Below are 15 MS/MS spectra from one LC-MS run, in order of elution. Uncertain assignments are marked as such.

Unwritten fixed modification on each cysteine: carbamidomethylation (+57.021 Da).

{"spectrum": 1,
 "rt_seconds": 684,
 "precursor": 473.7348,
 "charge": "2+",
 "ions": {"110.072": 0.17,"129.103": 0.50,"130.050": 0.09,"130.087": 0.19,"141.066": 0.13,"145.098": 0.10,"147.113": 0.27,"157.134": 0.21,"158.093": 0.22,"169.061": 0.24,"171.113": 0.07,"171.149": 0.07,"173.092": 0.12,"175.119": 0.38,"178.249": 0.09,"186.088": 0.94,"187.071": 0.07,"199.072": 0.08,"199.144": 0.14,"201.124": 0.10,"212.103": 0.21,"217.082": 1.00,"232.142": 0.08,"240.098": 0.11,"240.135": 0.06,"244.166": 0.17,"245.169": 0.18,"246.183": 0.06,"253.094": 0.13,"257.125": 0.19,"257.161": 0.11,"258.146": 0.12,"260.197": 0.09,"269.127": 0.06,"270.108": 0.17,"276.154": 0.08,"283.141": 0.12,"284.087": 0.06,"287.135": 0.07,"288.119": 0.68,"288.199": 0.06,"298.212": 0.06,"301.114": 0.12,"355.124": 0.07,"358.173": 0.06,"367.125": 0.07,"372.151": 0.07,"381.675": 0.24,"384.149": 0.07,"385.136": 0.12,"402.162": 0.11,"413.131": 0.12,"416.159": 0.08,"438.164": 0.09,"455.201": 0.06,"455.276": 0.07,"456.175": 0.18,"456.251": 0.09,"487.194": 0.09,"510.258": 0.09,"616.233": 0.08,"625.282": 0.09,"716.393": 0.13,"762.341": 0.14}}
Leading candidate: AIHDYAEK
Confidence: very high, 99%
Alternative assignments: none
Modifications: none
Calculated monoisotopic mass: 945.4556 Da
Bond coverage: 5 of 7
Ions assigned:
  110.072 imm H
  129.103 y1-H2O
  130.087 y1-NH3
  147.113 y1
  157.134 a2
  258.146 y2-H2O
  276.154 y2
  381.675 y6++
  510.258 y4
  625.282 y5
  762.341 y6

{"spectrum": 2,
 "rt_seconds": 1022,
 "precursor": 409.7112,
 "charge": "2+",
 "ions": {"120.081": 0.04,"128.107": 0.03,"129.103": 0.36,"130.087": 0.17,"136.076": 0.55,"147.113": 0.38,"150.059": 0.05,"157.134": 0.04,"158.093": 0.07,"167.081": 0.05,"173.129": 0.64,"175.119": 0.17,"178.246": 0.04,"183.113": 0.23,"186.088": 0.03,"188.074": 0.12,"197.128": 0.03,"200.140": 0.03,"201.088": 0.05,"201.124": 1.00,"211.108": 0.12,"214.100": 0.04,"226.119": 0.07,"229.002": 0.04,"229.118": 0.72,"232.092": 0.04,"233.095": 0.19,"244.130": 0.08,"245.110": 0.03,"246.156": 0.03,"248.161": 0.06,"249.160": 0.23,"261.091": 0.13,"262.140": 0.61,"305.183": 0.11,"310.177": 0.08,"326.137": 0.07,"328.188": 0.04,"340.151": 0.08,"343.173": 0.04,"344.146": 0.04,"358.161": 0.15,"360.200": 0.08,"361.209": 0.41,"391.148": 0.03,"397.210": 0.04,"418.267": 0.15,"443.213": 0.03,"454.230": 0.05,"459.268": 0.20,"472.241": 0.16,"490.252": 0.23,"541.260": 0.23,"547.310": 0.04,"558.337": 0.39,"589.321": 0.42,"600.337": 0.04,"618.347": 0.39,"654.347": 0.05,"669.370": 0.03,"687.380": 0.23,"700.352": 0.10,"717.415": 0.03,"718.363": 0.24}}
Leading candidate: MEVVNAR
Confidence: high, 90%
Alternative assignments: none
Modifications: none
Calculated monoisotopic mass: 817.4116 Da
Bond coverage: 6 of 6
Ions assigned:
  158.093 y1-NH3
  175.119 y1
  233.095 a2
  246.156 y2
  261.091 b2
  343.173 y3-NH3
  360.200 y3
  459.268 y4
  558.337 y5
  669.370 y6-H2O
  687.380 y6
Further peaks fit a co-eluting peptide: VEVEVDK, 2+, precursor 409.22. Ions: y1 147.113, b2 229.118, y2 262.140, b3 328.188, y3 361.209, y4 490.252, y5 589.321, y6 718.363

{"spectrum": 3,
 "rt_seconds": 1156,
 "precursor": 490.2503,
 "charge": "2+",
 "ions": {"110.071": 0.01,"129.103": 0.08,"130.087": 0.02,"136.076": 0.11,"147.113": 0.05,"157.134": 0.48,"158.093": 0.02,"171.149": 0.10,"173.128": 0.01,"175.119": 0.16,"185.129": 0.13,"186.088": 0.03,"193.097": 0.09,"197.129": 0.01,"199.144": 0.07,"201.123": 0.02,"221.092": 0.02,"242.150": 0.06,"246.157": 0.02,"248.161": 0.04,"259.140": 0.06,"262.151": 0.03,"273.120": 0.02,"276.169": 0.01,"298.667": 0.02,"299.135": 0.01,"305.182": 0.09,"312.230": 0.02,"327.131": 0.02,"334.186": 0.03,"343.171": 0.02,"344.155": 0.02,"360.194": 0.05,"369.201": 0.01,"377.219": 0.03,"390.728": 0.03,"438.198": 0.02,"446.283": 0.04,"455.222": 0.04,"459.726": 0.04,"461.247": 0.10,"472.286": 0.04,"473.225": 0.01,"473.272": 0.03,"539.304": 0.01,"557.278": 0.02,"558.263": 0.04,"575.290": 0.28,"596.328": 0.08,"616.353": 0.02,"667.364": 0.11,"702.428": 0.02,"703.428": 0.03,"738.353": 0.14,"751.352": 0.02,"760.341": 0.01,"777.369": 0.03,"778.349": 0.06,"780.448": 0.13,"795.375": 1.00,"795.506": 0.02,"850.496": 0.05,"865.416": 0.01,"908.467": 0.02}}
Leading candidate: ALGYNTNAR
Confidence: very high, 99%
Alternative assignments: none
Modifications: none
Calculated monoisotopic mass: 978.4883 Da
Bond coverage: 7 of 8
Ions assigned:
  136.076 imm Y
  157.134 a2
  158.093 y1-NH3
  175.119 y1
  185.129 b2
  186.088 int. NA
  193.097 int. GY-CO
  221.092 int. GY
  242.150 b3
  246.157 y2
  343.171 y3-NH3
  461.247 y4
  557.278 y5-H2O
  558.263 y5-NH3
  575.290 y5
  738.353 y6
  777.369 y7-H2O
  778.349 y7-NH3
  795.375 y7
  908.467 y8
Further peaks fit a co-eluting peptide: VVLAGGLHGR, 2+, precursor 489.80. Ions: b2 199.144, b3 312.230, y3 369.201, y5 539.304, y6 596.328, y7 667.364, y8 780.448

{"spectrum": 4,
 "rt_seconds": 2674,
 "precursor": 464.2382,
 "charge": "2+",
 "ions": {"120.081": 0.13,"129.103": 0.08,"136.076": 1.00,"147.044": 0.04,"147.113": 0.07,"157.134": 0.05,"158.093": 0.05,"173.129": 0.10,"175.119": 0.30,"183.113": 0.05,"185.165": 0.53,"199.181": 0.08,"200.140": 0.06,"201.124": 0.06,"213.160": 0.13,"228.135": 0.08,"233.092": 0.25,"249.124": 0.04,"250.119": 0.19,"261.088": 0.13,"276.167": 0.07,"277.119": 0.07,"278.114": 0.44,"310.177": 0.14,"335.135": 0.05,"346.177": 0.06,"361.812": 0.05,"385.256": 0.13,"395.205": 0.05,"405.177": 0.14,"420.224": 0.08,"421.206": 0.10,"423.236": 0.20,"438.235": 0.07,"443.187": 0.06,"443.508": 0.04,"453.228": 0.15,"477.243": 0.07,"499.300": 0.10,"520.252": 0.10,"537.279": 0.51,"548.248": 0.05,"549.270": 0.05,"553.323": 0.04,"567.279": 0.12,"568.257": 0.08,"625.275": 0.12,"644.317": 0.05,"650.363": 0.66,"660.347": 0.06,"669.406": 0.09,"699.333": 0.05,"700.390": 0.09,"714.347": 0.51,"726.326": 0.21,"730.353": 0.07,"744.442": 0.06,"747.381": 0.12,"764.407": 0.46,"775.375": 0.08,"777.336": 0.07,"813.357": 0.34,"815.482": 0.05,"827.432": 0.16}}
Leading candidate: YNINFTR
Confidence: very high, 99%
Alternative assignments: none
Modifications: none
Calculated monoisotopic mass: 926.4610 Da
Bond coverage: 6 of 6
Ions assigned:
  120.081 imm F
  136.076 imm Y
  158.093 y1-NH3
  175.119 y1
  200.140 int. NI-CO
  228.135 int. NI
  249.124 int. FT
  250.119 a2
  261.088 b2-NH3
  276.167 y2
  278.114 b2
  423.236 y3
  520.252 y4-NH3
  537.279 y4
  650.363 y5
  747.381 y6-NH3
  764.407 y6
Further peaks fit a co-eluting peptide: VLFEQYK, 2+, precursor 463.75. Ions: y1 147.113, b2 213.160, y2 310.177, y3 438.235, y4 567.279, y5 714.347, y6 827.432

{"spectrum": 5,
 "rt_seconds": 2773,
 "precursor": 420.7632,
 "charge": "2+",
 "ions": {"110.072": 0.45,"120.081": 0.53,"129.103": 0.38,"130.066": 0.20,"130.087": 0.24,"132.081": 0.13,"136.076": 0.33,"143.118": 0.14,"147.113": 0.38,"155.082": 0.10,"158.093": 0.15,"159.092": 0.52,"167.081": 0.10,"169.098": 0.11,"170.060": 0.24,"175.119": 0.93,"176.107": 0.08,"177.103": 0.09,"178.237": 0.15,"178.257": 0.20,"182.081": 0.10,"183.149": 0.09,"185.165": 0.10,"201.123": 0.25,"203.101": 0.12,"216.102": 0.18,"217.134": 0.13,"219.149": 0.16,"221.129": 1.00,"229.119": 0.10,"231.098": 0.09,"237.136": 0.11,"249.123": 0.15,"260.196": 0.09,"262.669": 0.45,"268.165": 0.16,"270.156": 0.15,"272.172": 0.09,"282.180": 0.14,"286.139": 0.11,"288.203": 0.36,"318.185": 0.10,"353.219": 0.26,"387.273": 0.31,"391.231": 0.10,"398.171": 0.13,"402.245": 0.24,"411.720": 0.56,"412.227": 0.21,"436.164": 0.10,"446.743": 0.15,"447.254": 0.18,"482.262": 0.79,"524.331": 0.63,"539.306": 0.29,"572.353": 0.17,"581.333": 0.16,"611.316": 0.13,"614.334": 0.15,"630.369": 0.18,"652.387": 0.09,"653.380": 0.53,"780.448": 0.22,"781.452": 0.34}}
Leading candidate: APLAEVIK
Confidence: high, 90%
Alternative assignments: none
Modifications: none
Calculated monoisotopic mass: 839.5117 Da
Bond coverage: 6 of 7
Ions assigned:
  129.103 y1-H2O
  130.087 y1-NH3
  147.113 y1
  169.098 b2
  260.196 y2
  282.180 b3
  353.219 b4
  482.262 b5
  581.333 b6

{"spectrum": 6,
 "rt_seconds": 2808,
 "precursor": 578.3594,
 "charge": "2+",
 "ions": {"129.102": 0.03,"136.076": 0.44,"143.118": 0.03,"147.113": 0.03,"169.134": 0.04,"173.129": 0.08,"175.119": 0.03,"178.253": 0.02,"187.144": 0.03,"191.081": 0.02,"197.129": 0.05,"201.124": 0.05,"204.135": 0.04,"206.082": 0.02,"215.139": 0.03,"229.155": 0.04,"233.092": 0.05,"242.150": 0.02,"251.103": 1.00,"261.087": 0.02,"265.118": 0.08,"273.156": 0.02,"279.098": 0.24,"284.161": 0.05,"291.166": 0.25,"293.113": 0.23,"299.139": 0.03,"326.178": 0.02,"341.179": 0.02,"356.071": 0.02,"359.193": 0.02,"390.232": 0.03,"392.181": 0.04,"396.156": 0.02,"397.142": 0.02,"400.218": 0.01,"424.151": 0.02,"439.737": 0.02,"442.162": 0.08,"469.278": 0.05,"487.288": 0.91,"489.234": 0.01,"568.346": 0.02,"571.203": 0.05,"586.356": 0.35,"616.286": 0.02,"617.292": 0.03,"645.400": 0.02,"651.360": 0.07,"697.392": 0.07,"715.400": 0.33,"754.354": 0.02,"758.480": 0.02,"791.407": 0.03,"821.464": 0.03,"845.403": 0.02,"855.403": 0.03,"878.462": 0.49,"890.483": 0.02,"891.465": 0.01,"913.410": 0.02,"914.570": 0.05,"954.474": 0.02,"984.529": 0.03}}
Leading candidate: LQGVILAQSVK
Confidence: low, 60%
Alternative assignments: none
Ions assigned:
  129.102 y1-H2O
  147.113 y1
  229.155 y2-NH3
  242.150 b2
  645.400 y6
  758.480 y7
  914.570 y9
Further peaks fit a co-eluting peptide: DYYEVPVSGK, 2+, precursor 578.78. Ions: y2 204.135, b2 279.098, y3 291.166, b3 442.162, y5 487.288, b4 571.203, y6 586.356, y7 715.400, y8 878.462

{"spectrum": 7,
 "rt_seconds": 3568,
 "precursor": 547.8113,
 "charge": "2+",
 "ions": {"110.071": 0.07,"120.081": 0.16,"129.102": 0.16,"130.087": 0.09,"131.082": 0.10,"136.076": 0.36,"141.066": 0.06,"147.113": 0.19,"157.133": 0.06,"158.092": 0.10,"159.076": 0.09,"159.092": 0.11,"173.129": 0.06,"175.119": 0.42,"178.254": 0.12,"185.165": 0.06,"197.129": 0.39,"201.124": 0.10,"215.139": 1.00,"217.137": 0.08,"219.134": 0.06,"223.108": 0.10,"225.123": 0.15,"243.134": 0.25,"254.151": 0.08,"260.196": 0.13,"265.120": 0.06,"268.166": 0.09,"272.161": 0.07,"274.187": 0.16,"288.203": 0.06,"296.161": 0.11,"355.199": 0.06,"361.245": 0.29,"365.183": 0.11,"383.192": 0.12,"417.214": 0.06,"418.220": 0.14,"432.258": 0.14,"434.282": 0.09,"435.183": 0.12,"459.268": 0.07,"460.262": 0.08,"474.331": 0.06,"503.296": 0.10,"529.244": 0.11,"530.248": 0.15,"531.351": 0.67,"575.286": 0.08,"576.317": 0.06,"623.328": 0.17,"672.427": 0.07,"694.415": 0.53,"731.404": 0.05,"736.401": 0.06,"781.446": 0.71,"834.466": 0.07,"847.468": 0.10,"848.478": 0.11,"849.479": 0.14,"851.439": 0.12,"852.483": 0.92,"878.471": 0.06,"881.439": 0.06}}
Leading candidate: ELASYGITLK
Confidence: very high, 99%
Alternative assignments: none
Modifications: none
Calculated monoisotopic mass: 1093.6019 Da
Bond coverage: 8 of 9
Ions assigned:
  129.102 y1-H2O
  130.087 y1-NH3
  131.082 int. AS-CO
  136.076 imm Y
  141.066 int. AS-H2O
  147.113 y1
  159.076 int. AS
  215.139 a2
  225.123 b2-H2O
  243.134 b2
  254.151 int. LAS-H2O
  260.196 y2
  272.161 int. LAS
  296.161 b3-H2O
  361.245 y3
  383.192 b4-H2O
  474.331 y4
  531.351 y5
  694.415 y6
  781.446 y7
  834.466 y8-H2O
  852.483 y8

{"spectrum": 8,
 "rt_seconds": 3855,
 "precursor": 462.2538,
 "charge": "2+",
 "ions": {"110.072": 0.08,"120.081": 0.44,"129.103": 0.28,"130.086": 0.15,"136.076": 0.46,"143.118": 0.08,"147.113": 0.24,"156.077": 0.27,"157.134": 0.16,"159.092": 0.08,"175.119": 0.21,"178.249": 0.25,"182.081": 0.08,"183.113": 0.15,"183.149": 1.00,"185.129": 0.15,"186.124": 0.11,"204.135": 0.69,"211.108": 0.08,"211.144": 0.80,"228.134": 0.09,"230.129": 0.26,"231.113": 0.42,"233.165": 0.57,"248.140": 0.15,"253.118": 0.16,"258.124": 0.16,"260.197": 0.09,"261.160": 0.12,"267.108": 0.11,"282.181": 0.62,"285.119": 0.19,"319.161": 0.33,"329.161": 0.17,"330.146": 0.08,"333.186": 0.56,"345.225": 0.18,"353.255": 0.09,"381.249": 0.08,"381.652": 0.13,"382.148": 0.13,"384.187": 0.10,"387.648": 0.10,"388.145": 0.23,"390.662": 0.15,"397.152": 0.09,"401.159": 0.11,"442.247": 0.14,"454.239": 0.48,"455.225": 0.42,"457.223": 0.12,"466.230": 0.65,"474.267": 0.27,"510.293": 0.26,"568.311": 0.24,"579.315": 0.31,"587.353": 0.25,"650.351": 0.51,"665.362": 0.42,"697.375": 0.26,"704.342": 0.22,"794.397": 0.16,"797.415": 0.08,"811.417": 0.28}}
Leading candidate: LNWSYLK
Confidence: high, 90%
Alternative assignments: none
Modifications: none
Calculated monoisotopic mass: 922.4913 Da
Bond coverage: 4 of 6
Ions assigned:
  129.103 y1-H2O
  130.086 y1-NH3
  136.076 imm Y
  147.113 y1
  159.092 imm W
  211.108 b2-NH3
  228.134 b2
  260.197 y2
  510.293 y4

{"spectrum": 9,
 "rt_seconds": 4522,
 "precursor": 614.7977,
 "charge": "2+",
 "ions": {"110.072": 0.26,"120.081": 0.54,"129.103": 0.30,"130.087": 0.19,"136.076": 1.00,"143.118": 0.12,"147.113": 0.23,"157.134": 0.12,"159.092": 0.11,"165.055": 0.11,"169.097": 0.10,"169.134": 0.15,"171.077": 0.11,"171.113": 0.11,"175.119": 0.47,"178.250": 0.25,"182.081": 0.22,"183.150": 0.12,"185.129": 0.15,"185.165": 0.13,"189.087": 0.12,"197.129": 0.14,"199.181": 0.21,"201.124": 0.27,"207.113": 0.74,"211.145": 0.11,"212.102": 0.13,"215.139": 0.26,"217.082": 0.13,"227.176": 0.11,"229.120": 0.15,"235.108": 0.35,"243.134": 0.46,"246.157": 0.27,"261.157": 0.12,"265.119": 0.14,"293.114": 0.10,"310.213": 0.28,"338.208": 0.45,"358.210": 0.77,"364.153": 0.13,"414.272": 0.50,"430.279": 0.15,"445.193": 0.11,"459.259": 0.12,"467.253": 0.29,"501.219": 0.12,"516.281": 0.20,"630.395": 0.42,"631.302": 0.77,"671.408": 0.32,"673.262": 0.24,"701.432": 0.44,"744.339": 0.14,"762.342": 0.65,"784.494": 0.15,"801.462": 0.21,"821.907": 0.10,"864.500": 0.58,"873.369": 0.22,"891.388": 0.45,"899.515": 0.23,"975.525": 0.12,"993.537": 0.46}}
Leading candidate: [Gln->pyro-Glu]-QLIEMDGTPNK
Confidence: very high, 99%
Alternative assignments: none
Modifications: cyclisation to pyroglutamate on the N-terminus
Calculated monoisotopic mass: 1227.5805 Da
Bond coverage: 8 of 10
Ions assigned:
  129.103 y1-H2O
  130.087 y1-NH3
  147.113 y1
  197.129 a2
  207.113 b2-H2O
  261.157 y2
  310.213 a3
  338.208 b3
  358.210 y3
  459.259 y4
  467.253 b4
  516.281 y5
  631.302 y6
  744.339 y7-H2O
  762.342 y7
  873.369 y8-H2O
  891.388 y8
Further peaks fit a co-eluting peptide: AYEYASLLAAR, 2+, precursor 614.32. Ions: y1 175.119, b2 235.108, y2 246.157, b3 364.153, y4 430.279, y6 630.395, y7 701.432, y8 864.500, y9 993.537

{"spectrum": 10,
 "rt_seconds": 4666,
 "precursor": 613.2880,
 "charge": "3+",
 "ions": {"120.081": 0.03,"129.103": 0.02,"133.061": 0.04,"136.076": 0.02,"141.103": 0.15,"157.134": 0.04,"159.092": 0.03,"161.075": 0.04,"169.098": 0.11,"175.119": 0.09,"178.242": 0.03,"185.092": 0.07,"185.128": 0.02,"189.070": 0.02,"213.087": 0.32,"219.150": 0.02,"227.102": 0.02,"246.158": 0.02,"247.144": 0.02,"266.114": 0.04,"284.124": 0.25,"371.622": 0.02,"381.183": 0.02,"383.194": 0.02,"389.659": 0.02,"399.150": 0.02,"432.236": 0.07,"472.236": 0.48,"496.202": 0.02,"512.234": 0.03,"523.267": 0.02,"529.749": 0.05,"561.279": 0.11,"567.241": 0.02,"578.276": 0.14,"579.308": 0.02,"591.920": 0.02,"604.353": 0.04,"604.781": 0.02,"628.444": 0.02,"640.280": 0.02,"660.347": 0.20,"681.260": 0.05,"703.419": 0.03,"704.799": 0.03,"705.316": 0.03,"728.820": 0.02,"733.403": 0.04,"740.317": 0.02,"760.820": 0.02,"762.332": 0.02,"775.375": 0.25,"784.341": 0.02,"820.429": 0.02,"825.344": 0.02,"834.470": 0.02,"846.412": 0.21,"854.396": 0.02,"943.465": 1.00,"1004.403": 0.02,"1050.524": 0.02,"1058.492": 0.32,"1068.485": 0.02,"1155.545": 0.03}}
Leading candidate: DNHGQEPPEMVAAAMLK
Confidence: high, 90%
Alternative assignments: none
Modifications: none
Calculated monoisotopic mass: 1836.8499 Da
Bond coverage: 5 of 16
Ions assigned:
  129.103 y1-H2O
  389.659 b7++
  579.308 y11++
  604.353 y6
  681.260 b6
  703.419 y7
  834.470 y8
  1004.403 b9

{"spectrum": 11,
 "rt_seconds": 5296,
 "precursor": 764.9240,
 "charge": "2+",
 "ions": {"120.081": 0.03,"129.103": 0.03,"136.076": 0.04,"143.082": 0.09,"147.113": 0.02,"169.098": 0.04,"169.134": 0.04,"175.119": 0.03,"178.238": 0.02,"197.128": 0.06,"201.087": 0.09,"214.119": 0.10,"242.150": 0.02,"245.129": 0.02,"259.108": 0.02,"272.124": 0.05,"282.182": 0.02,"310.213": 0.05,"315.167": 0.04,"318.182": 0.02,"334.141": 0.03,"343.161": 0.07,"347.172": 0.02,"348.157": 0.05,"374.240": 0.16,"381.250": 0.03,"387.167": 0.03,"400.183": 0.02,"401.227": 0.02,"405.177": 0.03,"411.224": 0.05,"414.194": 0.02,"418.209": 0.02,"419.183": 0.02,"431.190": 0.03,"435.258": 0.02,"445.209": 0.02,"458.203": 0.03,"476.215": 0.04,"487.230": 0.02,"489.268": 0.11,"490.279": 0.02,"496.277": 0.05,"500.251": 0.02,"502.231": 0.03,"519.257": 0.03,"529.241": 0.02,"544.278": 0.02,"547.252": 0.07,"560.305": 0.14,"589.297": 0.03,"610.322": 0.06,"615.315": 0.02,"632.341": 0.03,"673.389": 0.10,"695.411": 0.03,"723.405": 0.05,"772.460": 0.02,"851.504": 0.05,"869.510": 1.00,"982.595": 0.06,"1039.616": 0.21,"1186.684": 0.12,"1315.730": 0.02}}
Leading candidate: AAAEFGIPVIADGGIK
Confidence: very high, 99%
Alternative assignments: none
Modifications: none
Calculated monoisotopic mass: 1527.8297 Da
Bond coverage: 12 of 15
Ions assigned:
  120.081 imm F
  129.103 y1-H2O
  143.082 b2
  147.113 y1
  169.134 int. PV-CO
  197.128 int. PV
  201.087 int. AE
  214.119 b3
  272.124 int. AAE
  310.213 int. IPV
  315.167 a4
  318.182 int. FGI
  334.141 int. EFG
  343.161 b4
  348.157 int. AEF
  374.240 y4
  381.250 int. PVIA
  405.177 int. AEFG
  435.258 y9++
  489.268 y5
  496.277 int. PVIAD
  519.257 a6
  529.241 b6-H2O
  547.252 b6
  560.305 y6
  673.389 y7
  772.460 y8
  851.504 y9-H2O
  869.510 y9
  982.595 y10
  1039.616 y11
  1186.684 y12
  1315.730 y13

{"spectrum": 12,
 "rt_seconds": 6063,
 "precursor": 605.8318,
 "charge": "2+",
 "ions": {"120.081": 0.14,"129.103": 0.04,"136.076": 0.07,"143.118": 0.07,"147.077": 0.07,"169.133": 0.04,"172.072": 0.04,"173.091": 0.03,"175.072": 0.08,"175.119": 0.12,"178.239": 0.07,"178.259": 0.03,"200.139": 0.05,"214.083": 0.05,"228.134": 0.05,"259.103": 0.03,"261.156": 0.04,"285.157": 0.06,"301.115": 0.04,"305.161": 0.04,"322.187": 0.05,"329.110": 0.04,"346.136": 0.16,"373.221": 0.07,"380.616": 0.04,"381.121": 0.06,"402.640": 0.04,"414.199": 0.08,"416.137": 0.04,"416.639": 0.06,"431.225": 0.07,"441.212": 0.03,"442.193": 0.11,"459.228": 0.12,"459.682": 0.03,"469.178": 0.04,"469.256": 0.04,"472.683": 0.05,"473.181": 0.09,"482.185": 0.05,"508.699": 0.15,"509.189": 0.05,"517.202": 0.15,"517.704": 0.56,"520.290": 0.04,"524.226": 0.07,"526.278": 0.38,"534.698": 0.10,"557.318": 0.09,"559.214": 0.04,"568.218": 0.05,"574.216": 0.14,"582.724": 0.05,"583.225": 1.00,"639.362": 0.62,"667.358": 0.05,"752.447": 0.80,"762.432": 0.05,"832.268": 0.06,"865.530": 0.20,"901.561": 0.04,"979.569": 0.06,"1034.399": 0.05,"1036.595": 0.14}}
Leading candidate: SSGNIILGFFR
Confidence: very high, 99%
Alternative assignments: none
Modifications: none
Calculated monoisotopic mass: 1209.6506 Da
Bond coverage: 9 of 10
Ions assigned:
  120.081 imm F
  147.077 a2
  172.072 int. GN
  175.072 b2
  175.119 y1
  200.139 int. NI-CO
  214.083 b3-H2O
  228.134 int. NI
  259.103 int. SGN
  285.157 int. GNI
  305.161 y2-NH3
  322.187 y2
  329.110 b4-NH3
  346.136 b4
  441.212 b5-H2O
  442.193 b5-NH3
  469.256 y3
  526.278 y4
  639.362 y5
  752.447 y6
  865.530 y7
  979.569 y8
  1036.595 y9

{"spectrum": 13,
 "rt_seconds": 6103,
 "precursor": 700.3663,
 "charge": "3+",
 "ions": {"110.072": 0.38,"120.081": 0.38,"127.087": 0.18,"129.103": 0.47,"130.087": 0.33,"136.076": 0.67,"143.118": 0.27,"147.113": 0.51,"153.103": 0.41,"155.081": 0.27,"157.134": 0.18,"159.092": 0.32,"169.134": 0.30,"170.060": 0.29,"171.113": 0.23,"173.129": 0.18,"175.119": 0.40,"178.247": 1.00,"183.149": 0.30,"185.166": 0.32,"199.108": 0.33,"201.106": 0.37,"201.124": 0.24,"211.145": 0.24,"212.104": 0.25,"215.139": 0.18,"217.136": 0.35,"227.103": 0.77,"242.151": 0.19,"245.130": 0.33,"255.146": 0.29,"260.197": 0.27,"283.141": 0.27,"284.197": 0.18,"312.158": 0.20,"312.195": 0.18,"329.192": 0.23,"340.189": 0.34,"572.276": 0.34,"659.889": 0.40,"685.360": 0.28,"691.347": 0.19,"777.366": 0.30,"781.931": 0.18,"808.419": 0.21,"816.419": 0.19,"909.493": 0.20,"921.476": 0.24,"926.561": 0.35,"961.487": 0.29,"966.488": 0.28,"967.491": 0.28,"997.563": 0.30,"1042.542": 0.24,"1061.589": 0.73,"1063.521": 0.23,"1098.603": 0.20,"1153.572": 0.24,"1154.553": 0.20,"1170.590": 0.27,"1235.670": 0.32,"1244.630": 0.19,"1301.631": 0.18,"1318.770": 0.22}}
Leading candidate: GPGAITAIFAHNDLMAIGAMK
Confidence: high, 90%
Alternative assignments: none
Modifications: none
Calculated monoisotopic mass: 2098.0704 Da
Bond coverage: 5 of 20
Ions assigned:
  110.072 imm H
  120.081 imm F
  127.087 a2
  129.103 y1-H2O
  130.087 y1-NH3
  147.113 y1
  155.081 b2
  212.104 b3
  255.146 a4
  283.141 b4
  1063.521 y10

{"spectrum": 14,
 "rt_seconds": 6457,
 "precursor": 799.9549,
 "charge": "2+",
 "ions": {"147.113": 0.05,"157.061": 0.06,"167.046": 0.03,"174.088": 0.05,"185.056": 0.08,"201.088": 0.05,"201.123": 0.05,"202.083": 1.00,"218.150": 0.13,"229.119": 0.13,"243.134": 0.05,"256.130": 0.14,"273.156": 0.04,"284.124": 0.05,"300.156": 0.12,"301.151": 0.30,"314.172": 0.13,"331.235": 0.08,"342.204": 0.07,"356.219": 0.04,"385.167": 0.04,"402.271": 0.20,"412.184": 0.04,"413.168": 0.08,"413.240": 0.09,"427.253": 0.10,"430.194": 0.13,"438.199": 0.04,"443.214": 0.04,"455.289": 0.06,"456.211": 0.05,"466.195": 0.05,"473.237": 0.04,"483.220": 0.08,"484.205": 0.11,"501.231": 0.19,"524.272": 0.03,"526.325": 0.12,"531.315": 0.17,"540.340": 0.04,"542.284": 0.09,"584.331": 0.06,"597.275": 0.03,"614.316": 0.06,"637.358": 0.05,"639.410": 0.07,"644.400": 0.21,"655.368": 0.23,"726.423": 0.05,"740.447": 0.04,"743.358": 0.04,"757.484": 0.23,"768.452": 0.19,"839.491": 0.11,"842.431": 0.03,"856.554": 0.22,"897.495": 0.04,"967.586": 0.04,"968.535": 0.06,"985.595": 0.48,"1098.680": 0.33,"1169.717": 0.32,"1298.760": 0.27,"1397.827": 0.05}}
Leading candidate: SNVEAIEVLLEAIAK
Confidence: very high, 99%
Alternative assignments: none
Modifications: none
Calculated monoisotopic mass: 1597.8927 Da
Bond coverage: 13 of 14
Ions assigned:
  147.113 y1
  174.088 a2
  185.056 b2-NH3
  201.088 int. EA
  201.123 y2-NH3
  202.083 b2
  218.150 y2
  229.119 int. VE
  243.134 int. IE
  273.156 a3
  284.124 b3-NH3
  300.156 int. VEA
  301.151 b3
  314.172 int. EAI
  331.235 y3
  342.204 int. IEV
  356.219 int. LLE
  402.271 y4
  412.184 b4-H2O
  413.168 b4-NH3
  413.240 int. VEAI
  427.253 int. LLEA
  430.194 b4
  443.214 int. EAIE
  455.289 int. IEVL
  473.237 a5
  483.220 b5-H2O
  484.205 b5-NH3
  501.231 b5
  531.315 y5
  614.316 b6
  644.400 y6
  743.358 b7
  757.484 y7
  842.431 b8
  856.554 y8
  967.586 y9-H2O
  985.595 y9
  1098.680 y10
  1169.717 y11
  1298.760 y12
  1397.827 y13

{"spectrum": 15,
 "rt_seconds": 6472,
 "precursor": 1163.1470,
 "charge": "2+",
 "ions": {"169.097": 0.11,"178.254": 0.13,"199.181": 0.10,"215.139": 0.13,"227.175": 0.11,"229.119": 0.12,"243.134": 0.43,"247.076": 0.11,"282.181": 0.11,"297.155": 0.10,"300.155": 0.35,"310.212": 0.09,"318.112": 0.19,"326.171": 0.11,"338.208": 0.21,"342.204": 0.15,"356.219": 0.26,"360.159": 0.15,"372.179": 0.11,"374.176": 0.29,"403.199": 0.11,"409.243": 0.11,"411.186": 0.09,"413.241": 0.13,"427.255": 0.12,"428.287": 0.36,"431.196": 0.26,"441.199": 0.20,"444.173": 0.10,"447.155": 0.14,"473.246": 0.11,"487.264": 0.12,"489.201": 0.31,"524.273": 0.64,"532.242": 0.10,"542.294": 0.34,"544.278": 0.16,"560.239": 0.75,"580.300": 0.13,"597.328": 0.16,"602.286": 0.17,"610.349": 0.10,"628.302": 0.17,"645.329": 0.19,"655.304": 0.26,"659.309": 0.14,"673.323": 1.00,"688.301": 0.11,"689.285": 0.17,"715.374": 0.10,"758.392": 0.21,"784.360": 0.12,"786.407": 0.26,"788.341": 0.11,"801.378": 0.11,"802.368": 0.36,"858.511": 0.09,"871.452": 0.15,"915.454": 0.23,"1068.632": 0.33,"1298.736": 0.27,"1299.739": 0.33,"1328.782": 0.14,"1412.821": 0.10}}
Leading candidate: LLDQEAMLLPLDDLGFLPAIK
Confidence: high, 90%
Alternative assignments: none
Modifications: none
Calculated monoisotopic mass: 2324.2702 Da
Bond coverage: 5 of 20
Ions assigned:
  199.181 a2
  227.175 b2
  342.204 b3
  428.287 y4
  784.360 b7-NH3
  801.378 b7
  1298.736 y12
  1299.739 y12 iso1

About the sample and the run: The analysed material came from Moorella thermoacetica ATCC 39073. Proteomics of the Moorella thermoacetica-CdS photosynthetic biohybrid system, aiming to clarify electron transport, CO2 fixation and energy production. Enzyme: trypsin. Note that the data were acquired on Orbitrap Fusion Lumos with HCD fragmentation.